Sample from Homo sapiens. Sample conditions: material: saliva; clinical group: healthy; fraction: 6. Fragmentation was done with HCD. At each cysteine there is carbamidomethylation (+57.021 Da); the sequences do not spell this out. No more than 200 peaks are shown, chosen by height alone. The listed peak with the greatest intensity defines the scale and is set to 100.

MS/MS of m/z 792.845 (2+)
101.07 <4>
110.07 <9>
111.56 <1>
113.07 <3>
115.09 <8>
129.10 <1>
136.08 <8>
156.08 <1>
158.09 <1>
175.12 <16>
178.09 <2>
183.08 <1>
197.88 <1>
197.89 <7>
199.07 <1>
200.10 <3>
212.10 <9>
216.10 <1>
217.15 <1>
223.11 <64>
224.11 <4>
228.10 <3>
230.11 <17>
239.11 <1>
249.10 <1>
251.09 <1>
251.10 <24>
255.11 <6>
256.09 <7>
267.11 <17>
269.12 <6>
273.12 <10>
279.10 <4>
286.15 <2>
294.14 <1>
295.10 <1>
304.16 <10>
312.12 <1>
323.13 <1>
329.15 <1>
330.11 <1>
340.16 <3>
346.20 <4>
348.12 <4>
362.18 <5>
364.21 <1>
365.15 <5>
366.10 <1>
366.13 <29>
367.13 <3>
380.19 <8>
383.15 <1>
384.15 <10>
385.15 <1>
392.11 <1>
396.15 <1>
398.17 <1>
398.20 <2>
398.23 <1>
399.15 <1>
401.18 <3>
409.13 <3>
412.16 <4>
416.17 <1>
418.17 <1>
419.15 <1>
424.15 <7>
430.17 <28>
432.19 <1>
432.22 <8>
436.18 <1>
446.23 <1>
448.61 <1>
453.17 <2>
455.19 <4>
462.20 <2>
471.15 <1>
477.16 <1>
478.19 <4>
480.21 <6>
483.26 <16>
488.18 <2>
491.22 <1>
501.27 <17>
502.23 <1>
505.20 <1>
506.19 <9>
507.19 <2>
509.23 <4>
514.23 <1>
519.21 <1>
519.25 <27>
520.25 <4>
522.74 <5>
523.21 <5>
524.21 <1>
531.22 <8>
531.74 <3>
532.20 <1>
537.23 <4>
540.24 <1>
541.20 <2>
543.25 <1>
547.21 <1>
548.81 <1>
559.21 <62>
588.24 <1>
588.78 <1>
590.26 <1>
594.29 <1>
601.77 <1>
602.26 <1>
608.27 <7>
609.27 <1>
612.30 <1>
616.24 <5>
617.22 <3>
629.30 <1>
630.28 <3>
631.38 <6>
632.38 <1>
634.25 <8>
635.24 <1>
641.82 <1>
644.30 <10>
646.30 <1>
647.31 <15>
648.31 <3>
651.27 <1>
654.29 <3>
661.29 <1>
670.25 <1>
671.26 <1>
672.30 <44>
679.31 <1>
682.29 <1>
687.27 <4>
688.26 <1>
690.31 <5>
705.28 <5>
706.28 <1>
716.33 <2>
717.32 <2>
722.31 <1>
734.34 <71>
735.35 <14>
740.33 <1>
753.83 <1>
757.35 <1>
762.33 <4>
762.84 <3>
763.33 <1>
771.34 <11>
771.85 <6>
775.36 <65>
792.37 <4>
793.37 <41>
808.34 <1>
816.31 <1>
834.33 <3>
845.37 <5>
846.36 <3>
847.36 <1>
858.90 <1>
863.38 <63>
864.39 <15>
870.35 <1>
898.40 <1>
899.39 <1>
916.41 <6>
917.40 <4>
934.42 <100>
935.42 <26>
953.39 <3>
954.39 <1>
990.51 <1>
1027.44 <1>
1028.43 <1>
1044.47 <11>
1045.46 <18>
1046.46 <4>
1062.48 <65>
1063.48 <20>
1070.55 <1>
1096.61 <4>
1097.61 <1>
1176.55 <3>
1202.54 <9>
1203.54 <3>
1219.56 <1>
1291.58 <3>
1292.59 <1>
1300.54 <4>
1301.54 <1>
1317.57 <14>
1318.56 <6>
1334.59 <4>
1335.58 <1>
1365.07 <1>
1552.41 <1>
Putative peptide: SYDR[+0.9840]QAESQSQER (very strong)
Chemical formula: C62H97N21O28
Intensity explained: 56%
Backbone bonds with an ion: 11 of 12
Protein match: Cornulin (CRNN, Q9UBG3)
Observed mass: 1583.675 Da
Order not fixed by the main ion series: S1-Y2
Assignments: y8 = 934.42, y6 = 734.34, y9 = 1062.48, a2 = 223.11, y7 = 863.38, b3 = 366.13, y4 = 519.25, y8 M+1 = 935.42, b2 = 251.10, y9 M+1 = 1063.48, y9-17 = 1045.46, y1 = 175.12, y5 = 647.31, y7 M+1 = 864.39, y11-17 = 1317.57, y6 M+1 = 735.35, y9-18 = 1044.47, y2 = 304.16, DR[+0.9840] internal = 273.12, b4-17 = 506.19, y10-17 = 1202.54, imm Y = 136.08, y3 = 432.22, b5-17 = 634.25, y11-17 M+1 = 1318.56, y8-18 = 916.41, b4 = 523.21, y7-18 = 845.37, b6-17 = 705.28, y9-18(2+) = 522.74, y9-17 M+1 = 1046.46, y4 M+1 = 520.25, YD internal = 279.10, a2 M+1 = 224.11, y11 = 1334.59, y8-17 = 917.40, imm Q = 101.07, b3-18 = 348.12, b7-17 = 834.33, y5-17 = 630.28, y10-17 M+1 = 1203.54, y7-17 = 846.36, QA internal = 200.10, y9(2+) = 531.74, DR[+0.9840]Q internal = 401.18, b3 M+1 = 367.13, y5 M+1 = 648.31, y2-18 = 286.15, y6-17 = 717.32, b4-17 M+1 = 507.19, y6-18 = 716.33, y10 = 1219.56, y1-17 = 158.09, b5 = 651.27, QAE internal = 329.15, YDR[+0.9840] internal = 436.18, b4-18 = 505.20, y10-17(2+) = 601.77, b6 = 722.31, SQ internal = 216.10, y12-18(2+) = 740.33, y5-18 = 629.30, b4 M+1 = 524.21, y7-17 M+1 = 847.36, QAES internal = 416.17, b5-17 M+1 = 635.24, y4-17 = 502.23, y7(2+) = 432.19